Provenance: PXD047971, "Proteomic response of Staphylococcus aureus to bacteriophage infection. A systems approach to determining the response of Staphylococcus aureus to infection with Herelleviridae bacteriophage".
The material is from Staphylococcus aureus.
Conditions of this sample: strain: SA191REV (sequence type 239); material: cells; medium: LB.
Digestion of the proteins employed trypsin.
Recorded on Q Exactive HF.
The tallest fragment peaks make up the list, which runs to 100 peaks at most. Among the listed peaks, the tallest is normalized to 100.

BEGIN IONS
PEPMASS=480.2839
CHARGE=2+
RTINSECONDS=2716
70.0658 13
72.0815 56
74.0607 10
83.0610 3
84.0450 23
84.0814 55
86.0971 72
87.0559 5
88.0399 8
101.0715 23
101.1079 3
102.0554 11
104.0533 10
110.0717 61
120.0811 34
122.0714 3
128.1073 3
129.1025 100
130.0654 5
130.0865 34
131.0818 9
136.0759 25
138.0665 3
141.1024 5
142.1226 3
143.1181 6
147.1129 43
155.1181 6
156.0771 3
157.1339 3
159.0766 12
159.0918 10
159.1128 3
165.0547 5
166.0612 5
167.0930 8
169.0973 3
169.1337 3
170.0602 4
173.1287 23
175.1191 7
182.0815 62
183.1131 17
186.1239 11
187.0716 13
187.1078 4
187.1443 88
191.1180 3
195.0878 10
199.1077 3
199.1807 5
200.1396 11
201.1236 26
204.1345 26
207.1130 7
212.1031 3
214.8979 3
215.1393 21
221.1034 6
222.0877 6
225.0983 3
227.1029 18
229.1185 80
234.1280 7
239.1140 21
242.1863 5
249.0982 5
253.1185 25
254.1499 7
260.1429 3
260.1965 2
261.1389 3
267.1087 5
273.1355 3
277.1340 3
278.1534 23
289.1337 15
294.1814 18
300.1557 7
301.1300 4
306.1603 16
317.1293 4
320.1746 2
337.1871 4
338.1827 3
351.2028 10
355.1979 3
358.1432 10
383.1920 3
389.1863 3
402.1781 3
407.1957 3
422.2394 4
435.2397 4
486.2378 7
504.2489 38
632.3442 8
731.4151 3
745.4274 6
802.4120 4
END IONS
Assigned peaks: 70.0658 is Imm-P; 74.0607 is a1; 84.0450 is Imm-E-H2O; 84.0814 is Imm-K-NH3; 86.0971 is Imm-L/I; 101.1079 is Imm-K; 102.0554 is Imm-E; 104.0533 is Imm-M; 129.1025 is y1-H2O; 130.0865 is y1-NH3; 147.1129 is y1; 187.1443 is a2; 215.1393 is b2; 260.1429 is y2-H2O; 278.1534 is y2; 337.1871 is KPE-H2O internal; 355.1979 is KPE internal; 358.1432 is PEM internal; 389.1863 is y3-H2O; 407.1957 is y3; 486.2378 is y4-H2O; 504.2489 is y4; 632.3442 is y5; 745.4274 is y6
Call: TLIKPEMK
How sure: 99%
PTMs: none; Chemical formula: C43H78N10O12S; Calculated monoisotopic mass: 958.5521 Da; Bond coverage: 6 of 7; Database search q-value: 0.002; Precursor neutral mass: 958.553 Da; Order not shown by the fragments: T1-L2